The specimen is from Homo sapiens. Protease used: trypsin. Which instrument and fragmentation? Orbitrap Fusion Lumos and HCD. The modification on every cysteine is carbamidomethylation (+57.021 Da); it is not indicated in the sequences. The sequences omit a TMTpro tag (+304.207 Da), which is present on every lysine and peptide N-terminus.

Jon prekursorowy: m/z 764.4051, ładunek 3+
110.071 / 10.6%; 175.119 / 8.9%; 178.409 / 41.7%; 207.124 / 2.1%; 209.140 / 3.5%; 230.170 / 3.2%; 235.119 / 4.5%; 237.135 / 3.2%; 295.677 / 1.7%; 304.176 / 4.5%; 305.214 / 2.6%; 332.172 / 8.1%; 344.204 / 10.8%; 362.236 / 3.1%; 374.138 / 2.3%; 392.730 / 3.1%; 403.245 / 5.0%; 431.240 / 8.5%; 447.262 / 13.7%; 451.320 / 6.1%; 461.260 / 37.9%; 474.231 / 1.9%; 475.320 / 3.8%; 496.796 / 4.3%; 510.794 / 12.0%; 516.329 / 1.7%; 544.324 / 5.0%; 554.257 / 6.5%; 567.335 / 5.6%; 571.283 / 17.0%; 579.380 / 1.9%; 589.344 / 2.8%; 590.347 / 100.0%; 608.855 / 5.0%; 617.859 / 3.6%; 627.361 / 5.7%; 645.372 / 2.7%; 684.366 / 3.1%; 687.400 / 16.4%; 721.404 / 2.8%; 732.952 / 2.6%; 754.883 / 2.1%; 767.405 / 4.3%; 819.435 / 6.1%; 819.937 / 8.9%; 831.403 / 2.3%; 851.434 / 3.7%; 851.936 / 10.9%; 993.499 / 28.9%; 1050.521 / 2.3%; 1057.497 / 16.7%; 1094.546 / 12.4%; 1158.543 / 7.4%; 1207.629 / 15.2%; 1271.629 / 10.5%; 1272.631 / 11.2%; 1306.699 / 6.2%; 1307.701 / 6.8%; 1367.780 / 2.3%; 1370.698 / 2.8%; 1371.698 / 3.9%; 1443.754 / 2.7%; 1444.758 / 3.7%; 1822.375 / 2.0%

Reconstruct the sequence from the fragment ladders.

Given a precursor m/z of 764.4051 and a charge of 3+, the neutral mass equals 2290.193 Da.

y series from the C-terminal end, starting value H2O + H+ (19.018):
y1 175.119: +156.101 = R
y ion 474.231: +299.112 = a gap, left open
y ion 571.283: +97.052 = P
y ion 684.366: +113.083 = L/I
y ion 831.403: +147.037 = M(+15.99)
y ion 1057.497: +226.094 = a gap that fits E + P (order open)
y ion 1158.543: +101.046 = T
y ion 1271.629: +113.086 = L/I
y ion 1370.698: +99.069 = V
From the end of the y ladder to the whole peptide (MH+): 920.50 = a gap, left open

b ions read from the N-terminal end; the starting point is a proton (1.007):
b1 362.236: +361.229 = G with the terminal +304.21
b2 475.320: +113.084 = L/I
b3 590.347: +115.027 = D
b4 687.400: +97.053 = P

Across the two ladders, b 687.400 to the complement of y 1370.698: 234.11 = a gap that fits A + Y, or F + S, or H + P (order open)

Sequence with mass gaps: GLDP(234.11 Da)VLT(226.094 Da)M[+15.9949]LP(299.112 Da)R. Leu and Ile weigh the same, so both are written L.

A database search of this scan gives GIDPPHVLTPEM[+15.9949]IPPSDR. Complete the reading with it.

PH accounts for the 234.11 gap (calc. 234.112).
PE accounts for the 226.094 gap (calc. 226.095).
PSD accounts for the 299.112 gap (calc. 299.112).
Whole peptide: calculated 2290.195 Da, measured 2290.193.

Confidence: confident
Annotated peaks:
imm. H: 110.071
y1: 175.119
int. PH-CO: 207.124
int. HV-CO: 209.140
int. PH: 235.119
int. HV: 237.135
cleaved tag: 305.214
int. PPH: 332.172
b1: 362.236
int. PEM[+15.9949]: 374.138
int. PPHV: 431.240
b6 2+: 461.260
y4: 474.231
b2: 475.320
b7 2+: 510.794
int. PPHVL: 544.324
y5-NH3: 554.257
b8 2+: 567.335
y5: 571.283
b3: 590.347
b9-H2O 2+: 608.855
b9 2+: 617.859
int. PPHVLT: 645.372
y6: 684.366
b4: 687.400
y7-CH4SO: 767.405
y15-CH4SO 2+: 819.435
y15-CH4SO 2+ iso1: 819.937
y7: 831.403
y15 2+: 851.434
y9-CH4SO: 993.499
y9: 1057.497
y10-CH4SO: 1094.546
y10: 1158.543
y11-CH4SO: 1207.629
y11: 1271.629
y11 iso1: 1272.631
y12-CH4SO: 1306.699
y12-CH4SO iso1: 1307.701
y12: 1370.698
y12 iso1: 1371.698
y13-CH4SO: 1443.754
y13-CH4SO iso1: 1444.758